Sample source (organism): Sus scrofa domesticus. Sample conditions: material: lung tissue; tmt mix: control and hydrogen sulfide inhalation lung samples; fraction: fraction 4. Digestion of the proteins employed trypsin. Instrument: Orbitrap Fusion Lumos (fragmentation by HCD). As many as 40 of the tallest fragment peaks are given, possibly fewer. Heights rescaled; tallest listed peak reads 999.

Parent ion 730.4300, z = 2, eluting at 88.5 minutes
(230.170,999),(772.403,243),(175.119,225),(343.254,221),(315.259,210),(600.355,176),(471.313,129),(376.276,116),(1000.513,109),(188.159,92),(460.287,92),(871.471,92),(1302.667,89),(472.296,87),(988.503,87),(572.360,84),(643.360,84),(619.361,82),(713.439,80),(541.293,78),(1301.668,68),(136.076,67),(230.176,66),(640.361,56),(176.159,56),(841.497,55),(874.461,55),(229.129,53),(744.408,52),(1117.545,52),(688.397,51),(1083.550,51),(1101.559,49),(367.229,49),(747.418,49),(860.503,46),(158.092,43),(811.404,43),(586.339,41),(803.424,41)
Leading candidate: [TMT6plex]-IQELQNEK[TMT6plex] (0.99)
PTMs: a TMT 6/10/11-plex tag on the N-terminus and a TMT 6/10/11-plex tag on K8; Chemical formula: C58[13C]8H112N14[15N]2O20; Monoisotopic mass: 1458.8448 Da; Matched intensity: 51%; Measured neutral mass: 1458.845 Da; Order taken from the database: N6-E7
Peak assignments:
ion	m/z
intact tag	230.170
a1	315.259
b1	343.254
y1	376.276
b2	471.313
a3	572.360
b3	600.355
y3	619.361
b4	713.439
y4	747.418
b5	841.497
y5	860.503
Likely interfering peptide: [TMT6plex]-LENGEVETIAR/2 at m/z 730.40, with y1 175.119, y4 460.287, b2 472.296, b3 586.339, b4 643.360, y6 688.397, b5 772.403, b6 871.471, y8 874.461, y9 988.503, b7 1000.513, b8 1101.559, y10 1117.545